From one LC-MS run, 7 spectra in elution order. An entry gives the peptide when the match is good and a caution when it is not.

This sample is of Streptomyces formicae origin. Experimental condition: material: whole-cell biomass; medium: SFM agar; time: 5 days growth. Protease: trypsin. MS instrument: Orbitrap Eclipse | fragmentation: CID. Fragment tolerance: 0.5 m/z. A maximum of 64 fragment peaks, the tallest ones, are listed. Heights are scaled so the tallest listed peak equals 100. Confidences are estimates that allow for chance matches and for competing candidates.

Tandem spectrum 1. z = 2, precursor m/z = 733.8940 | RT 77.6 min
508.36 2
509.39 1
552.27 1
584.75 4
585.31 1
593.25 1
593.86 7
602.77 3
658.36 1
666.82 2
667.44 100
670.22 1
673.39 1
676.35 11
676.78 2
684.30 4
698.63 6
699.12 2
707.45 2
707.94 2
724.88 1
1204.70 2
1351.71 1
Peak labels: 1204.70 [b10] | 1351.71 [b11] | 676.35 [b11++]
Possible identities: {"[TMTpro]-VAAGDIANSTFP": "60%"}

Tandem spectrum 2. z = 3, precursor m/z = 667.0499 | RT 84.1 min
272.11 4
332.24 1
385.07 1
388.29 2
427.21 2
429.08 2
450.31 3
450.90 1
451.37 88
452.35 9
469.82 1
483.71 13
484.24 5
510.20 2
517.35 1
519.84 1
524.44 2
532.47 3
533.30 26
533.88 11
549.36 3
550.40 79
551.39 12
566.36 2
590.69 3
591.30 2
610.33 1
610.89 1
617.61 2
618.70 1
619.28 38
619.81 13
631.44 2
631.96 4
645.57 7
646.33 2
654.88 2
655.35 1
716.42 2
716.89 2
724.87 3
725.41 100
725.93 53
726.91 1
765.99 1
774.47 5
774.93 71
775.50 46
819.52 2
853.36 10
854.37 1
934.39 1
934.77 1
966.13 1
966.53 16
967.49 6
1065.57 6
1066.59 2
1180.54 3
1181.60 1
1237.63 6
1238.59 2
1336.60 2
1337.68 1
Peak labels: 451.37 [y1] | 550.40 [y2] | 774.47 [y12++] | 853.36 [b5] | 966.53 [b6] | 483.71 [b6++] | 1065.57 [b7] | 533.30 [b7++] | 1180.54 [b8] | 590.69 [b8++] | 1237.63 [b9] | 619.28 [b9++] | 1336.60 [b10] | 725.41 [b11++] | 532.47 [y2-H2O] | 645.57 [y3-H2O] | 549.36 [b2-NH3] | 524.44 [b7-H2O++] | 551.39 [y2 isotope] | 854.37 [b5 isotope] | 967.49 [b6 isotope] | 1066.59 [b7 isotope] | 1181.60 [b8 isotope] | 1238.59 [b9 isotope] | 1337.68 [b10 isotope]
Possible identities: {"[TMTpro]-FNDGDIVDGVIVK[TMTpro]": "99%"}
Precursor error: -0.2 ppm
Stretches of unproven order: N2-D5

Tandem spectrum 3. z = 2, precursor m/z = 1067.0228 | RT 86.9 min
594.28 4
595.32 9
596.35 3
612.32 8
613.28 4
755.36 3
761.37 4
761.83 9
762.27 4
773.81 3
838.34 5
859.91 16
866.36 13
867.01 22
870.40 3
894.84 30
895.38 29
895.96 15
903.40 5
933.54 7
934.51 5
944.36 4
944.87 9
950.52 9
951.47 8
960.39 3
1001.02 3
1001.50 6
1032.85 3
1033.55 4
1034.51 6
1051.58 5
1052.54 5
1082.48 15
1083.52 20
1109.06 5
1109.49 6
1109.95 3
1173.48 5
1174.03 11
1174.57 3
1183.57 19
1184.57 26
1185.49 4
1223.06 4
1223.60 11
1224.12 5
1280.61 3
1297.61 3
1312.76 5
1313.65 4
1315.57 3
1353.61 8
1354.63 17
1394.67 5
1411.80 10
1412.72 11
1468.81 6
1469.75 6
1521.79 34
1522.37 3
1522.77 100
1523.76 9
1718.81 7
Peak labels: 870.40 [y7] | 1082.48 [y9] | 1183.57 [y10] | 1353.61 [y12] | 1521.79 [y14] | 761.83 [y14++] | 859.91 [y16++] | 612.32 [b6] | 950.52 [b10] | 1051.58 [b11] | 594.28 [b6-H2O] | 595.32 [b6-NH3] | 933.54 [b10-NH3] | 1033.55 [b11-H2O] | 1034.51 [b11-NH3] | 596.35 [b6-NH3 isotope] | 934.51 [b10-NH3 isotope]
Possible identities: {"VDNSPVPAGITPDFYAGWAR": "90%"}
Precursor error: -0.8 ppm
Stretches of unproven order: V1-S4, P5-V6, P7-A8, G9-I10, P12-D13, F14-R20

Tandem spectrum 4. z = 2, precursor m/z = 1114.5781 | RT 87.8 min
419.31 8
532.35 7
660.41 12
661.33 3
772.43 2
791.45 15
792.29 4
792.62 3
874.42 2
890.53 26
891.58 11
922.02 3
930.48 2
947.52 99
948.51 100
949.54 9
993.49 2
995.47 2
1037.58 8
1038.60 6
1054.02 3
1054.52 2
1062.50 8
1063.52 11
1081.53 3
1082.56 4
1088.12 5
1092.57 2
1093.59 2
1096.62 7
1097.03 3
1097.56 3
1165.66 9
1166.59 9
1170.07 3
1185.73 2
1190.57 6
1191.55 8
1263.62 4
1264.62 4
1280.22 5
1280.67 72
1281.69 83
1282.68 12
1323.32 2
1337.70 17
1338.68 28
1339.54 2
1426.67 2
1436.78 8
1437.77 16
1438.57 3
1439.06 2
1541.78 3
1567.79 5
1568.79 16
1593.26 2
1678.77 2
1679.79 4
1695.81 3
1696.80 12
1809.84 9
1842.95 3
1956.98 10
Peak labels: 947.52 [y8] | 1062.50 [y9] | 1191.55 [y10] | 1338.68 [y11] | 1437.77 [y12] | 1568.79 [y13] | 1696.80 [y14] | 1809.84 [y15] | 419.31 [b1] | 532.35 [b2] | 660.41 [b3] | 791.45 [b4] | 890.53 [b5] | 1037.58 [b6] | 1166.59 [b7] | 1281.69 [b8] | 1541.78 [b10] | 1842.95 [b13] | 1956.98 [b14] | 930.48 [y8-NH3] | 1678.77 [y14-H2O] | 1679.79 [y14-NH3] | 1263.62 [b8-H2O] | 1264.62 [b8-NH3] | 661.33 [b3 isotope] | 792.29 [b4 isotope] | 891.58 [b5 isotope] | 1038.60 [b6 isotope] | 1282.68 [b8 isotope] | 1339.54 [y11 isotope] | 1438.57 [y12 isotope]
Possible identities: {"[TMTpro]-NIQMVFQ[Deamidated]DPYTSLNPR": "80%", "[TMTpro]-NIQ[Deamidated]MVFQDPYTSLNPR": "10%"}

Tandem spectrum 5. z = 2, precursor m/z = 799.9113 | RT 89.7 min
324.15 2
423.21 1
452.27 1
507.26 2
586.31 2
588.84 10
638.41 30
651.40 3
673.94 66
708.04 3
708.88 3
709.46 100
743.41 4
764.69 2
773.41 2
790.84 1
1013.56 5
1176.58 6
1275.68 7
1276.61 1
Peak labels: 324.15 [y3] | 423.21 [y4] | 586.31 [y5] | 452.27 [b1] | 651.40 [b3] | 1013.56 [b7] | 1176.58 [b8] | 588.84 [b8++] | 1275.68 [b9] | 638.41 [b9++] | 1276.61 [b9 isotope]
Possible identities: {"[TMTpro]-FAQFSGAYVAAY": "90%"}
Precursor error: -1.3 ppm
Stretches of unproven order: A2-Q3, F4-A7, A10-Y12

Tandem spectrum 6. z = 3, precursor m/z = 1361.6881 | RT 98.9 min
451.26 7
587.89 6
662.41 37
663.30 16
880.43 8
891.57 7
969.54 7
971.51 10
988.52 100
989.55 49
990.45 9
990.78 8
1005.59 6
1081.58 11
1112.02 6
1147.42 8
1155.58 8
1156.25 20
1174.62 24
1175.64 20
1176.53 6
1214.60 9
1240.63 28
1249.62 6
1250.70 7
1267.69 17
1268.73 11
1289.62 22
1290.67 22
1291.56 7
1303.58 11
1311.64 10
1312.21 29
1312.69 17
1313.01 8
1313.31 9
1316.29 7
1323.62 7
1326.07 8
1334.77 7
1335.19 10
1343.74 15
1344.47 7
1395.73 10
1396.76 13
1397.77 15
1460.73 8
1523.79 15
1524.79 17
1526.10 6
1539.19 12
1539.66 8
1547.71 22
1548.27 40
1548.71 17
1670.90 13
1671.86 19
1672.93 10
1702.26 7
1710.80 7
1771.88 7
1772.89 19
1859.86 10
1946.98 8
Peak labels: 451.26 [y1] | 662.41 [y3] | 891.57 [y6] | 988.52 [y7] | 1174.62 [y8] | 587.89 [y8++] | 1289.62 [y9] | 1112.02 [y19++] | 1155.58 [y20++] | 1343.74 [y23++] | 1081.58 [b8] | 1267.69 [b10] | 1395.73 [b11] | 1523.79 [b12] | 1670.90 [b13] | 1771.88 [b14] | 1311.64 [b23++] | 1396.76 [b25++] | 1547.71 [b27++] | 1710.80 [b31++] | 971.51 [y7-NH3] | 1334.77 [y23-H2O++] | 1249.62 [b10-H2O] | 1250.70 [b10-NH3] | 663.30 [y3 isotope] | 989.55 [y7 isotope] | 1175.64 [y8 isotope] | 1268.73 [b10 isotope] | 1290.67 [y9 isotope] | 1524.79 [b12 isotope]
Possible identities: {"[TMTpro]-LDAAGFTTSVQQFTSSGATGYNLVADWPGGDPNK[TMTpro] selected as M+2": "85%"}
Stretches of unproven order: L1-T8, S9-V10, S16-L23, V24-A25, G29-D31, P32-N33

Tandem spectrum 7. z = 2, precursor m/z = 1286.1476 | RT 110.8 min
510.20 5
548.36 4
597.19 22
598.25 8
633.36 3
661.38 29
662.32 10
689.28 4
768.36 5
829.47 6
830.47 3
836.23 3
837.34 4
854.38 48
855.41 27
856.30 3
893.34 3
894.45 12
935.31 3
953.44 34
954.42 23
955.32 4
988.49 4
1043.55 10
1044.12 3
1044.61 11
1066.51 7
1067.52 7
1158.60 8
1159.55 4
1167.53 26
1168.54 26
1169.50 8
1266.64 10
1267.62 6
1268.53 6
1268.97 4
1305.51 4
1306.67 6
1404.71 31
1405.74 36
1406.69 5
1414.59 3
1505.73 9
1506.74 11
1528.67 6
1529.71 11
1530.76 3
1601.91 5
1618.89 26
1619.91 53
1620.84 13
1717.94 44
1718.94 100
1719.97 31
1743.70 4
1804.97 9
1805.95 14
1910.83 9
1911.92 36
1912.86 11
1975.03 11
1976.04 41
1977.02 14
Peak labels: 510.20 [y5] | 597.19 [y6] | 854.38 [y9] | 953.44 [y10] | 1066.51 [y11] | 1167.53 [y12] | 1266.64 [y13] | 1528.67 [y15] | 1910.83 [y19] | 548.36 [b3] | 661.38 [b4] | 829.47 [b6] | 1043.55 [b8] | 1158.60 [b9] | 1404.71 [b11] | 1505.73 [b12] | 1618.89 [b13] | 1717.94 [b14] | 1804.97 [b15] | 1975.03 [b17] | 837.34 [y9-NH3] | 935.31 [y10-H2O] | 633.36 [a4] | 598.25 [y6 isotope] | 662.32 [b4 isotope] | 830.47 [b6 isotope] | 855.41 [y9 isotope] | 954.42 [y10 isotope] | 1159.55 [b9 isotope] | 1267.62 [y13 isotope]
Possible identities: {"[TMTpro]-GEGLPADVDFVTLVSGLSDGGDF": "99%"}
Precursor error: +3.6 ppm
Stretches of unproven order: G1-G3, P5-A6, D7-V8, G16-L17, D19-F23